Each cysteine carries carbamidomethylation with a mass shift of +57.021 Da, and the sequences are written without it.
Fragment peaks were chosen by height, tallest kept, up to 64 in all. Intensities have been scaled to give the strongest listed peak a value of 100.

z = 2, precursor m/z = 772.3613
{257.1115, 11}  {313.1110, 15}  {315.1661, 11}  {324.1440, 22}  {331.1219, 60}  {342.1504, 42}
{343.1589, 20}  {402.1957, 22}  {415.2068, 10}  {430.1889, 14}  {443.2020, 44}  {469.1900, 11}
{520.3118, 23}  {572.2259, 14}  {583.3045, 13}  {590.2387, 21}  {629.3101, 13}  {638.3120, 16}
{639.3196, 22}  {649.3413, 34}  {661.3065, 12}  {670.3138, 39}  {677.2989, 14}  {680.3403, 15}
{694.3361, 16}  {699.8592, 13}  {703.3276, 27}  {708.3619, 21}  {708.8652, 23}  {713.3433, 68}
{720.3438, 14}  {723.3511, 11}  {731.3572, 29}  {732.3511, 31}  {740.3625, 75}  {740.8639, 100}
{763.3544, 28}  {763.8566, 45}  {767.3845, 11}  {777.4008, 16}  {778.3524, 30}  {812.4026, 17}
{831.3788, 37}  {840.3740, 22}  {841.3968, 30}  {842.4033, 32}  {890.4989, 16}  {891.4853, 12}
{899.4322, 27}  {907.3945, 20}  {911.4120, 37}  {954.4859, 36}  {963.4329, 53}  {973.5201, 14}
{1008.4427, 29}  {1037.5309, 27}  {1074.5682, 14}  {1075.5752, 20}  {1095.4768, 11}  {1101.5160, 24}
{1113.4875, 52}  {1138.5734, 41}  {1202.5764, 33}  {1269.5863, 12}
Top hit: FGHTM[Oxidation]LQPFM[Oxidation]FR
Conf.: firm
Close rivals: none close
PTMs: oxidation on M5 and oxidation on M10
Monoisotopic mass: 1542.7112 Da
Intensity explained: 55%
Cleavages seen: 6 of 11
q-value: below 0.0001
Protein match: Eosinophil peroxidase (Epx, P49290)
Order taken from the database: F1-G2, P8-R12
Labelled peaks:
* 324.1440 = b3-H2O
* 342.1504 = b3
* 343.1589 = b6-H2O^2
* 415.2068 = a4
* 443.2020 = b4
* 572.2259 = b5-H2O
* 590.2387 = b5
* 638.3120 = y10-CH4SO^2
* 639.3196 = b6-CH4SO
* 649.3413 = y5-CH4SO
* 661.3065 = y10-H2O^2
* 670.3138 = y10^2
* 703.3276 = b6
* 713.3433 = y5
* 740.3625 = p-CH4SO^2
* 740.8639 = p-CH4SO^2 iso1
* 763.3544 = p-H2O^2
* 763.8566 = p-NH3^2
* 767.3845 = b7-CH4SO
* 777.4008 = y6-CH4SO
* 831.3788 = b7
* 841.3968 = y6
* 842.4033 = y6 iso1
* 911.4120 = b8-NH3
* 954.4859 = y7
* 1101.5160 = y8
* 1138.5734 = y9-CH4SO
* 1202.5764 = y9

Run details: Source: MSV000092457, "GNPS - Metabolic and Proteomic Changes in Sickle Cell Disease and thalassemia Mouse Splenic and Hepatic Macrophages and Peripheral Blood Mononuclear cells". The sample was taken from Mus musculus. Proteins were digested with trypsin. Measurements were performed with timsTOF Pro 2 as the instrument.